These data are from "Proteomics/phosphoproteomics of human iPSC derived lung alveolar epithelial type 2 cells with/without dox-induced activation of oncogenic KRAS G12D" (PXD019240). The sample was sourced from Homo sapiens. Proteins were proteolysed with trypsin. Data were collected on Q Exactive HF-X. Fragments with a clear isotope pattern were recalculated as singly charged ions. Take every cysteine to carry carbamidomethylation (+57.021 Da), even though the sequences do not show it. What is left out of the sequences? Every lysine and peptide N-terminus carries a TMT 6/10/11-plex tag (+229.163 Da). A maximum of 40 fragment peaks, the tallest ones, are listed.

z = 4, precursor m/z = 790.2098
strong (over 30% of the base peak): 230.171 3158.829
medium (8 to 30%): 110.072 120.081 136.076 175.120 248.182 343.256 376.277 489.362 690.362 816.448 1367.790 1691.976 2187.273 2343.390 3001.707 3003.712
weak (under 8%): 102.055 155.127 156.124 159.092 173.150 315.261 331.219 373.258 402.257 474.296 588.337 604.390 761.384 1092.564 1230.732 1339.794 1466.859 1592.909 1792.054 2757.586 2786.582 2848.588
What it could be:
#1 TAWLDGKHVVFGKVLEGMEVVR (almost certain)
Molecular formula: C137[13C]12H240N33[15N]3O36S | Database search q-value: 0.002 | From protein: Peptidyl-prolyl cis-trans isomerase B (PPIB, P23284) | Position in protein: 159-180 | Protein's organism: Homo sapiens | Observed mass: 3156.810 Da | Residues the ladder does not order: L4-D5, G6-K7, F11-E16, G17-E19
Marked peaks:
m/z 102.055: Imm-E
m/z 110.072: Imm-H
m/z 120.081: Imm-F
m/z 159.092: Imm-W
m/z 175.120: y1
m/z 230.171: cleaved tag
m/z 331.219: b1
m/z 373.258: y3
m/z 402.257: b2
m/z 588.337: b3
m/z 690.362: y6
m/z 816.448: b5
m/z 1230.732: b7
m/z 1339.794: a8
m/z 1367.790: b8
m/z 1466.859: b9
m/z 1592.909: y12
m/z 1691.976: y13